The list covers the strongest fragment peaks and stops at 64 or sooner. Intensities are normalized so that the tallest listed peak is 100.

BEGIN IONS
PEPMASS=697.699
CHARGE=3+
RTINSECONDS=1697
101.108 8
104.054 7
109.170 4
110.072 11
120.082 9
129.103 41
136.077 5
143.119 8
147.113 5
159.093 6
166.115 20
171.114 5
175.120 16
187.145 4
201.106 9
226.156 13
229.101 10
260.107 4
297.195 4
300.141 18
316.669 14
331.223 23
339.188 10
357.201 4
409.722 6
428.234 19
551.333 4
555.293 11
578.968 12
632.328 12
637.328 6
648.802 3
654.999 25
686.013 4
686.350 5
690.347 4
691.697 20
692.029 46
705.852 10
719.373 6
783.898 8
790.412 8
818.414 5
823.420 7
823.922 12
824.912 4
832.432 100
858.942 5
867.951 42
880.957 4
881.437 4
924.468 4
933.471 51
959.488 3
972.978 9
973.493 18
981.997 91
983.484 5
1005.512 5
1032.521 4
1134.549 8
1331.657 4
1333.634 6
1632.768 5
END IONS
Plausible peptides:
1. KPMAPGVHWLGAVDWDRR	0.99
PTMs: none; Calculated monoisotopic mass: 2090.0632 Da; Intensity explained: 79%; From protein: MBL fold hydrolase (C3Y92_17855, A0A4P6HS45); Residues: 4-21; Measured neutral mass: 2090.075 Da
Peak assignments: y1 = 175.120; y2 = 331.223; y2^2+ = 166.115; y4 = 632.328; y4^2+ = 316.669; y10^2+ = 637.328; y11^2+ = 705.852; y13^2+ = 783.898; y14^2+ = 832.432; y15^2+ = 867.951; y15^3+ = 578.968; y16^2+ = 933.471; y17^2+ = 981.997; y17^3+ = 654.999; b2 = 226.156; b3 = 357.201; b4 = 428.234; b8^2+ = 409.722; b15^2+ = 823.420; y14-17^2+ = 823.922; y15-18^2+ = 858.942; y16-18^2+ = 924.468; y17-18^2+ = 972.978; y17-17^2+ = 973.493; b3-18 = 339.188; a1 = 101.108; precursor-18^3+ = 691.697; precursor-17^3+ = 692.029; int. LG-28 = 143.119; int. LG = 171.114; int. PM-28 = 201.106; int. PM = 229.101; int. PMA = 300.141; imm. M = 104.054; imm. H = 110.072; imm. W = 159.093

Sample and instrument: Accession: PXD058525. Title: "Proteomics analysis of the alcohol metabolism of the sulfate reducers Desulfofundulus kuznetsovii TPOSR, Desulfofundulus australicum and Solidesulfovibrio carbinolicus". The sample: material: cells; genotype: wild type; treatment: electron donor: methanol; dose: 20 mM; medium: sulfate basal medium with cobalt and vitamin B12; time: mid-exponential phase. The sample was digested using trypsin. Acquisition details: instrument Orbitrap Exploris 480, fragmentation HCD.